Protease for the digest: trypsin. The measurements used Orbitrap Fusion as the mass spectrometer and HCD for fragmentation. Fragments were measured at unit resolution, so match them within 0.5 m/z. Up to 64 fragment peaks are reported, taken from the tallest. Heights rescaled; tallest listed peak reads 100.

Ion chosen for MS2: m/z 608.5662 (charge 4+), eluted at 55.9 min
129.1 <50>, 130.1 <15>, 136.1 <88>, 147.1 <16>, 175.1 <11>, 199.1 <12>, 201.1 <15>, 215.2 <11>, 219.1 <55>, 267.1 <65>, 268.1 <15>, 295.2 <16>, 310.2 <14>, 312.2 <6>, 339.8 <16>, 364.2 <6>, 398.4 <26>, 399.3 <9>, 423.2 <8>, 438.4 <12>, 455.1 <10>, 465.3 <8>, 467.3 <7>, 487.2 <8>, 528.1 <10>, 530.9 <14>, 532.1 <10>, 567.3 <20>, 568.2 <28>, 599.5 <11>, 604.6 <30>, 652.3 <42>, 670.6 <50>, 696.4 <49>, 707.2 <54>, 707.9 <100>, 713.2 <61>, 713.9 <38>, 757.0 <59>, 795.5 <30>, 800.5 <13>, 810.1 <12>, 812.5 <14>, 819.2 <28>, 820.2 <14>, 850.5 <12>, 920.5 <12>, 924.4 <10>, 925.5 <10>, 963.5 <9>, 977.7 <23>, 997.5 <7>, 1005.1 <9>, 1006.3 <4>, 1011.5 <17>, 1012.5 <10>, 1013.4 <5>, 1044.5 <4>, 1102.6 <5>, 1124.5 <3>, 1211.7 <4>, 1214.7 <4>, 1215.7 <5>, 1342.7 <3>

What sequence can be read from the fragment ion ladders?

With a charge of 4+, the precursor at m/z 608.5662 amounts to 2430.236 Da as a neutral molecule.

Take water plus a proton (19.018) as the start and read the y series from the C-terminus:
y1 147.1: +128.1 = K/Q
y2 310.2: +163.1 = Y
y3 438.4: +128.2 = K/Q
y4 567.3: +128.9 = E
y5 696.4: +129.1 = E
y6 795.5: +99.1 = V
y7 924.4: +128.9 = E
y8 1011.5: +87.1 = S
y9 1124.5: +113.0 = L/I
y10 1211.7: +87.2 = S
Last y ion to whole peptide (MH+): 1219.5 = a gap, not read here

Reading the b ions from the N-terminus, with a proton (1.007) as the start:
b2 295.2: +294.2 = possibly F + F, or F + M(+15.99), or M + Y, or M(+15.99) + M(+15.99) (order not shown)
b3 423.2: +128.0 = K/Q
b ion 850.5: +427.3 = a gap, not read here
b ion 963.5: +113.0 = L/I

Between the cleavages of b 963.5 and y 1211.7, by the precursor mass: 257.1 = possibly A + W, or E + K/Q, or R + T (order not shown)

Result: <gap 294.2>(K/Q)<gap 427.3>L<gap 257.1>SLSEVEE(K/Q)Y(K/Q), incomplete where a mass is shown. Each L may be isoleucine.

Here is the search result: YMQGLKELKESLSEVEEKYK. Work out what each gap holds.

- YM: calculated 294.104, observed 294.2
- GLKE: calculated 427.243, observed 427.3
- KE: calculated 257.138, observed 257.1
Calculated mass 2430.235 Da; observed 2430.236 Da.

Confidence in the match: 0.99
Fragment assignments:
147.1	y_1
310.2	y_2
438.4	y_3
567.3	y_4
696.4	y_5
795.5	y_6
398.4	y_6++
924.4	y_7
1011.5	y_8
1124.5	y_9
1211.7	y_10
528.1	y_13+++
920.5	y_15++
1005.1	y_17++
713.2	y_18+++
757.0	y_19+++
295.2	b_2
423.2	b_3
850.5	b_7
963.5	b_8
819.2	b_14++
997.5	b_17++
129.1	y_1-H2O
810.1	b_14-H2O++
267.1	a_2
670.6	y_17+++ or y_11++
136.1	imm. Y
1012.5	y_8 M+1